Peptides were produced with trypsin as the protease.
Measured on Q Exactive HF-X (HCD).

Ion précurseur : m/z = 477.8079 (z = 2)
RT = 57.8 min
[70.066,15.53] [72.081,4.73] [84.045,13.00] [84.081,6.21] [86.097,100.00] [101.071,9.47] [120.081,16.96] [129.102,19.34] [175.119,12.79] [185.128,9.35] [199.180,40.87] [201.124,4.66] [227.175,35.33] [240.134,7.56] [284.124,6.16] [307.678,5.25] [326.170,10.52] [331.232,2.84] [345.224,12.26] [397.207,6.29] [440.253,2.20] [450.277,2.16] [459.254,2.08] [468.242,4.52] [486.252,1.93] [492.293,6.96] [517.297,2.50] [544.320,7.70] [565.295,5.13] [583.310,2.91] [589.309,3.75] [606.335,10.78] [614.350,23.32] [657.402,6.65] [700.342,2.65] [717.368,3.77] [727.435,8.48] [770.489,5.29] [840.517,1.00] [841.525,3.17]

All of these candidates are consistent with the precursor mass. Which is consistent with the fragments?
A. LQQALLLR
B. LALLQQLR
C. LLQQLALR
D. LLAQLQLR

Answer B: LALLQQLR. Matched b and y fragment ions: 2 for A, 6 for B, 3 for C and 4 for D.

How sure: very likely, 90%
Labelled peaks: y1 = 175.119, y4 = 544.320, y5 = 657.402, y6 = 770.489, y7 = 841.525, b2 = 185.128, immonium Q-NH3 = 84.045, immonium L/I = 86.097, immonium Q = 101.071
Looks chimeric with: EKPIDLQNFGLR (3+, m/z 477.27): y3 = 345.224, y4 = 492.293, b5 = 583.310, y5 = 606.335